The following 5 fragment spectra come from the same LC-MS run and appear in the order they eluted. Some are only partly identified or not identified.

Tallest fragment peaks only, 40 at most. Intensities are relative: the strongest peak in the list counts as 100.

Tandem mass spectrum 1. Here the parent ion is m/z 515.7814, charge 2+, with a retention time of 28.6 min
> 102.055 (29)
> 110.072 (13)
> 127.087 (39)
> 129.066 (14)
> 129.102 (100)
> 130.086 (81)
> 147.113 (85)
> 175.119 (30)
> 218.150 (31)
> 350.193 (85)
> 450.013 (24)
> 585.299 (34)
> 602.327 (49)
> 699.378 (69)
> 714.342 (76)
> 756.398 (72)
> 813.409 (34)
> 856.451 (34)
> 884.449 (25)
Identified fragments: y1-H2O = 129.10 | y1 = 147.11 | y1-NH3 = 130.09 | b5 = 714.34 | b6 = 813.41 | a7 = 856.45 | b4 = 585.30 | y2 = 218.15 | immonium E = 102.06 | b7 = 884.45
Interpretation: [Carbamidomethyl]-RIEEEVAK
ID confidence: 45%
Alternative assignments: RIEE[Carbamidomethyl]EVAK (prob. 10%); RIE[Carbamidomethyl]EEVAK (prob. 10%); something else (prob. 35%)
Too few site-determining ions to place the modification firmly.

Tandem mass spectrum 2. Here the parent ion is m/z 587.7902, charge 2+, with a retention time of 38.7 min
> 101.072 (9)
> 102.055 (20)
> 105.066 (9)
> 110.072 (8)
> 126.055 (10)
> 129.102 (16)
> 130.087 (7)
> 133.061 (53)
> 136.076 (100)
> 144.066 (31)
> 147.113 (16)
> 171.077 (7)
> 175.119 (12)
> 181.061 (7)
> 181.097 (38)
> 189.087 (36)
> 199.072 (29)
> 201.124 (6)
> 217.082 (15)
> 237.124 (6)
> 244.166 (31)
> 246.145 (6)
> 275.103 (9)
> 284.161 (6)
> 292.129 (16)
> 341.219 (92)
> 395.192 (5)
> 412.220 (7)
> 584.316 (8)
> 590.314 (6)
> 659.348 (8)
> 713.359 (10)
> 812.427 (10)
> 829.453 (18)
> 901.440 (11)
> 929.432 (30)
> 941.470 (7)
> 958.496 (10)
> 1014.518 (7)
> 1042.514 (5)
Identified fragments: y1 = 133.06 | a2 = 189.09 | b8 = 929.43 | b2-H2O = 199.07 | immonium E = 102.06 | y7 = 829.45 | b2 = 217.08 | a8 = 901.44 | y8 = 958.50 | y7-NH3 = 812.43 | immonium Q = 101.07 | y5 = 659.35 | a9 = 1014.52 | y8-NH3 = 941.47 | y2 = 246.15 | b9 = 1042.51
Interpretation: DTEGLRQELN
ID confidence: 99%
Molecular formula: C47H79N15O20

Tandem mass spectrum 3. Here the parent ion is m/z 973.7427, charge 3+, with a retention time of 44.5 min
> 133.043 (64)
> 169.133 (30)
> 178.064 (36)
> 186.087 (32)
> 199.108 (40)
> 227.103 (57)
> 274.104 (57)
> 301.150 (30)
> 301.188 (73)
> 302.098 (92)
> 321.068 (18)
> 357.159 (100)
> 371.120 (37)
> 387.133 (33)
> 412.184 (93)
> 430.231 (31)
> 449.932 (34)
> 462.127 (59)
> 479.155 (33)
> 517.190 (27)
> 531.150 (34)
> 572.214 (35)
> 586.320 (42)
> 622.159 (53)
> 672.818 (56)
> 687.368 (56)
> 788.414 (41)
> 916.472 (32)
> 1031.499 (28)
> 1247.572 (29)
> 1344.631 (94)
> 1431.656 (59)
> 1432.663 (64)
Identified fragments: int C[Carbamidomethyl]PV = 357.16 | y13 = 1344.63 | int PEGQ = 412.18 | b2 = 302.10 | y3 = 301.19 | immonium C(cam) = 133.04 | y14 M+1 = 1432.66 | b3 = 462.13 | y14 = 1431.66 | a2 = 274.10 | int PE = 227.10 | y7 = 687.37 | y13++ = 672.82 | b4 = 622.16 | y6 = 586.32 | y8 = 788.41 | int PT = 199.11 | int C[Carbamidomethyl]PE = 387.13 | y9 = 916.47 | int GQ = 186.09 | y4 = 430.23 | y12 = 1247.57 | y10 = 1031.50 | int C[Carbamidomethyl]C[Carbamidomethyl]PV = 517.19 | int C[Carbamidomethyl]C[Carbamidomethyl] = 321.07
Interpretation: [Carbamidomethyl]-DEC[Carbamidomethyl]C[Carbamidomethyl]PVC[Carbamidomethyl]PEGQVSPTDDQTTGVEGPK
ID confidence: 70%
Alternative assignments: something else (prob. 30%)

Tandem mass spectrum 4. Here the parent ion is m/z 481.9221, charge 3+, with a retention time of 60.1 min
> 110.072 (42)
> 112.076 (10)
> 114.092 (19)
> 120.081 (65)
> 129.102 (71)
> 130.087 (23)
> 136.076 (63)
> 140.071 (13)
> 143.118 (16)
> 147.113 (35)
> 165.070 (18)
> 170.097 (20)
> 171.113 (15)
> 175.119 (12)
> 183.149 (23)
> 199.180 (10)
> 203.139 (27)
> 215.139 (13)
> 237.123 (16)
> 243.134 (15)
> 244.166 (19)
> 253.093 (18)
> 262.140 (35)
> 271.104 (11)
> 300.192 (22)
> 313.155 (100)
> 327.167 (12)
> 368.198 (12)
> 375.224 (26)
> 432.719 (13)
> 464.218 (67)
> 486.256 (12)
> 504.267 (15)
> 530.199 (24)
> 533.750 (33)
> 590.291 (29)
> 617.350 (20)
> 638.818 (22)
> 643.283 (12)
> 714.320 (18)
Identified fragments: y1-H2O = 129.10 | immonium Y = 136.08 | immonium H = 110.07 | y2 = 262.14 | y1 = 147.11 | y3 = 375.22 | b4 = 530.20 | y1-NH3 = 130.09 | y5 = 617.35 | b6 = 714.32 | y4 = 504.27 | y4-H2O = 486.26 | b5 = 643.28
Interpretation: YNHDIALLELDK
ID confidence: 99%
Molecular formula: C65H102N16O21

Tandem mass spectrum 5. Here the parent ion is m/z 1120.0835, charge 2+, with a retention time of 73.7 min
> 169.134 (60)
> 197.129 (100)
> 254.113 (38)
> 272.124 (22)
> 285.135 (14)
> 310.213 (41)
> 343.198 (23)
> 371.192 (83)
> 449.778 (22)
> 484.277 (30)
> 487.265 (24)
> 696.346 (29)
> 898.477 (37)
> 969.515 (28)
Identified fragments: int PV = 197.13 | b4 = 371.19 | int PV-CO = 169.13 | int PVI = 310.21 | b3-H2O = 254.11 | y8 = 898.48 | b5 = 484.28 | int PSNLHF = 696.35 | y9 = 969.52 | y4 = 487.27 | a4 = 343.20 | b3 = 272.12 | int HF = 285.14
Interpretation: SSPVIIDASTAIDAPSNLHFLA
ID confidence: 90%
Molecular formula: C100H159N25O33

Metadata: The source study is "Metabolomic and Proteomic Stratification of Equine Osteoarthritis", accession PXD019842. Sampled organism(s): Equus caballus. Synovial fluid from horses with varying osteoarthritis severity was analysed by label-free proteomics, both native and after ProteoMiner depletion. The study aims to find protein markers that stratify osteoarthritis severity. Experimental condition: material: synovial fluid; extract: ProteoMiner depleted. Proteolysis: trypsin. Source instrument: Q Exactive.